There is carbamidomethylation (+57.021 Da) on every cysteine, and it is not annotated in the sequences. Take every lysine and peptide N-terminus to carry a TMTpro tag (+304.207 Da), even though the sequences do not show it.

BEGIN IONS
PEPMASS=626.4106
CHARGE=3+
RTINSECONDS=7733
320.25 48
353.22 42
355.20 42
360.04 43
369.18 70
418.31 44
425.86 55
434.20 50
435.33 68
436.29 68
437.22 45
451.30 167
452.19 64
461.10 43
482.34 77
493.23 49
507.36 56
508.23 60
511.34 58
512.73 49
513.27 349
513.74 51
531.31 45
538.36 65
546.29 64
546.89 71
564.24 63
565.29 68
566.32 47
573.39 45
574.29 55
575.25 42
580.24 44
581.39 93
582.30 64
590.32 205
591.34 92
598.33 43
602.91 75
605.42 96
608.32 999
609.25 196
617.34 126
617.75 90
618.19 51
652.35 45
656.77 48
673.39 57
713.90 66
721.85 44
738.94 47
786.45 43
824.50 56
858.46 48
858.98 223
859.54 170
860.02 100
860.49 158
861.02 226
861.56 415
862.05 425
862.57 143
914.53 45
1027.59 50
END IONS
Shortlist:
1) KILQLVATGAVR (90%)
Modifications: only the fixed ones | Formula: C73[13C]14H155N19[15N]4O21 | Calculated monoisotopic mass: 1876.2119 Da | Bond coverage: 5 of 11 | Protein match: Glutamine--tRNA ligase (QARS1, P47897) | Position in protein: 498-509 | Precursor neutral mass: 1876.210 Da
Identified fragments:
- 574.29: y6
- 673.39: y7
- 786.45: y8
- 914.53: y9
- 1027.59: y10

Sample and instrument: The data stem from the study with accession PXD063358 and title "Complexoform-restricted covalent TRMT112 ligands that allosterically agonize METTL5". The specimen is from Homo sapiens. Recorded for this sample: strain: Ramos; material: cells; extract: streptavidin enrichment of probe-labelled proteins (protein-directed ABPP); method: TMT multiplex, MS3, Orbitrap; multiplexed conditions: DMSO or competitors FWG-1A, FWG-1B, FWG-2A, FWG-2B (50 µM, 3 h) followed by alkyne probes FWG-3A, FWG-3B, FWG-4A, FWG-4B (10 µM, 1 h); fraction: 03. Proteolytic enzyme: trypsin. Fragmentation by CID. Low-resolution MS/MS; allow 0.5 m/z on fragment masses.